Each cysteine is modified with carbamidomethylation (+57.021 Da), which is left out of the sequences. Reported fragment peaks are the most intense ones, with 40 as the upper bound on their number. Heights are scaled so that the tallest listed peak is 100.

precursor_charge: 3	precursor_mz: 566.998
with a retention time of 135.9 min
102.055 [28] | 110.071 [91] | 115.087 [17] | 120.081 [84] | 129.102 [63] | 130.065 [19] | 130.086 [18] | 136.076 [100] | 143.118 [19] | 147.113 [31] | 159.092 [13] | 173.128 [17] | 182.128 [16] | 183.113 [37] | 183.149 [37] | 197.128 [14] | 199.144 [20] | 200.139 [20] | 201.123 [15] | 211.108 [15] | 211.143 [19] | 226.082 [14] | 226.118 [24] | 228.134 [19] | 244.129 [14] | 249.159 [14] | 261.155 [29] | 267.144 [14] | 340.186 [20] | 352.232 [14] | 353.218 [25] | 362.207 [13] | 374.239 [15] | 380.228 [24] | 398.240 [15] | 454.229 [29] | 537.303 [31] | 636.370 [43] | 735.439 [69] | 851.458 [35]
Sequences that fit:
- QVGIPLENIVVYLNK (prob. 99%)
Elemental formula: C79H131N19O22 | Calculated mass: 1697.9716 Da | Matched intensity: 62% | Cleavages seen: 9 of 14 | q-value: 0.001 | Protein: Elongation factor Tu, mitochondrial (Bma-tufm-1, A0A4E9F3W6) | Location: 169-183 | Residues the ladder does not order: Q1-V2, G3-I4, P5-N8
Fragment annotation: imm E 102.06 | y1-H2O 129.10 | y1-NH3 130.09 | imm Y 136.08 | y1 147.11 | internal IP-CO 183.15 | internal VV 199.14 | a2 200.14 | b2-NH3 211.11 | internal IP 211.14 | b2 228.13 | y2-NH3 244.13 | y2 261.16 | b3-H2O 267.14 | internal PLE 340.19 | internal VVY 362.21 | y3 374.24 | b4-H2O 380.23 | b4 398.24 | internal PLEN 454.23 | y4 537.30 | y5 636.37 | y6 735.44 | b8 851.46

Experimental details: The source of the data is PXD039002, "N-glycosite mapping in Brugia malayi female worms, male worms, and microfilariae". Taxonomy: Brugia malayi. Recorded for this sample: material: microfilariae; time: microfilariae; treatment: PNGase F deglycosylation in 18O water; extract: total tryptic peptides (no enrichment). The sample was digested using trypsin. Peptides were fragmented with HCD and the spectra were recorded on Q Exactive.